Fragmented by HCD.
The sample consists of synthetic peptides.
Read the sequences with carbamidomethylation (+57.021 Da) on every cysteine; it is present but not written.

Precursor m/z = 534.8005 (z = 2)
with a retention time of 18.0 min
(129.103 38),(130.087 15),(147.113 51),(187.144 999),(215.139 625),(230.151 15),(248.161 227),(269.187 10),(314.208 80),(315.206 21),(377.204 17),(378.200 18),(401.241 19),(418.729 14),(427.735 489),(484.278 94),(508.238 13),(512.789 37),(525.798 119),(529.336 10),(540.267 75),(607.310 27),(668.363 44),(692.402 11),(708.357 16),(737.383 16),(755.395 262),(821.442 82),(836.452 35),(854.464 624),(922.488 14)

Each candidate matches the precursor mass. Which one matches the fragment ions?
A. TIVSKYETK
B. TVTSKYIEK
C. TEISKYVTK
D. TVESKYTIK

A fits best. The counts of b and y ions that match are 17 for A, 3 for B, 5 for C and 4 for D.

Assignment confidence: confident
Fragment ions:
- y1, 147.11
- y2, 248.16
- y3, 377.20
- y4, 540.27
- y5, 668.36
- y6, 755.40
- y6++, 378.20
- y7, 854.46
- y7++, 427.74
- y8++, 484.28
- b2, 215.14
- b3, 314.21
- b4, 401.24
- b5, 529.34
- b6, 692.40
- b7, 821.44
- b8, 922.49
- y1-H2O, 129.10
- y1-NH3, 130.09
- y2-H2O, 230.15
- y6-H2O, 737.38
- y7-H2O, 836.45
- y7-H2O++, 418.73
- a2, 187.14
- parent-H2O++, 525.80
- int(VSK), 315.21
- int(SKYE), 508.24